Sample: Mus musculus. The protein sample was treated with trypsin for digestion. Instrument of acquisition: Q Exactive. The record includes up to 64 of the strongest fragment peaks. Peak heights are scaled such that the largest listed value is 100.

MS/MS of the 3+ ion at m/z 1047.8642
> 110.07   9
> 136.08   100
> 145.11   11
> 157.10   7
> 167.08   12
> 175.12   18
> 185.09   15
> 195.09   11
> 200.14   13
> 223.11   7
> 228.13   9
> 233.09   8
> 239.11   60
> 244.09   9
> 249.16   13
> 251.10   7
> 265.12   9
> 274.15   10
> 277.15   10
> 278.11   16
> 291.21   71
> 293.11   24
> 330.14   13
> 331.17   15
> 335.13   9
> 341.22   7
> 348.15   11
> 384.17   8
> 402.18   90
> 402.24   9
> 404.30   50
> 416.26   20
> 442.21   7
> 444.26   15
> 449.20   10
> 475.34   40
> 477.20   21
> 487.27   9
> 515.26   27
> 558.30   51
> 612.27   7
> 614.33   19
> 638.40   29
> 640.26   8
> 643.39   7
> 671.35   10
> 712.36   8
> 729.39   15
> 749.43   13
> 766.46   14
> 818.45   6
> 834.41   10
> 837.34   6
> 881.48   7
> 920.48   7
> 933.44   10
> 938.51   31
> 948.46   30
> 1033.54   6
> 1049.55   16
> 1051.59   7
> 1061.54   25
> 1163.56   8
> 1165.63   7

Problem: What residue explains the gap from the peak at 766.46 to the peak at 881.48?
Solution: Taking the difference yields 115.02, in agreement with aspartate (D), residue mass 115.03.

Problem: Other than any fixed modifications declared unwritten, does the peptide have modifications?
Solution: Yes, the following: an iTRAQ 4-plex tag on K25.

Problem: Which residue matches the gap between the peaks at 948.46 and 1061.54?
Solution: Gap 113.08: leucine or isoleucine (L/I), residue mass 113.08.

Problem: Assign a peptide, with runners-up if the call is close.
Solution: THYIVGYNLPSYEYLYNLGDQYALK[iTRAQ4plex] - secure, 99%

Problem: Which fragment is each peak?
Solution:
- imm Y, 136.08
- b(3), 402.18
- y(1), 291.21
- b(2), 239.11
- y(2), 404.30
- y(3), 475.34
- y(7), 938.51
- b(8), 948.46
- y(4), 638.40
- b(4), 515.26
- b(9), 1061.54
- int YE, 293.11
- int PSYE, 477.20
- b(5), 614.33
- int YN, 278.11
- int PS, 185.09
- y(5), 766.46
- int YI-28, 249.16
- int PSY-18, 330.14
- y(5)-17, 749.43
- int NL-28, 200.14
- int PS-18, 167.08
- int PSY, 348.15
- intact tag, 145.11
- b(7), 834.41
- int YI, 277.15
- b(6), 671.35
- int YE-28, 265.12
- int DQ, 244.09
- imm H, 110.07
- a(4), 487.27
- int GYN, 335.13
- int NL, 228.13
- b(3)-18, 384.17
- int SY-18, 233.09
- int PSYEY, 640.26
- int SY, 251.10
- y(6), 881.48
- int VG, 157.10
- y(8), 1051.59
- y(9), 1165.63
- int SY-28, 223.11
- a(9), 1033.54

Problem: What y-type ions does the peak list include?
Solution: y1, y2, y3, y4, y5, y6, y7, y8 and y9.

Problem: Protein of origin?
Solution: Dolichyl-diphosphooligosaccharide--protein glycosyltransferase subunit 1 (Rpn1, Q91YQ5), residues 329 to 353.

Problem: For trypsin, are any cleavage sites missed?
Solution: No site was missed.

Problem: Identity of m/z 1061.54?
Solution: The peak at m/z 1061.54 belongs to b(9), i.e. the first 9 residues (THYIVGYNL), charge 1+.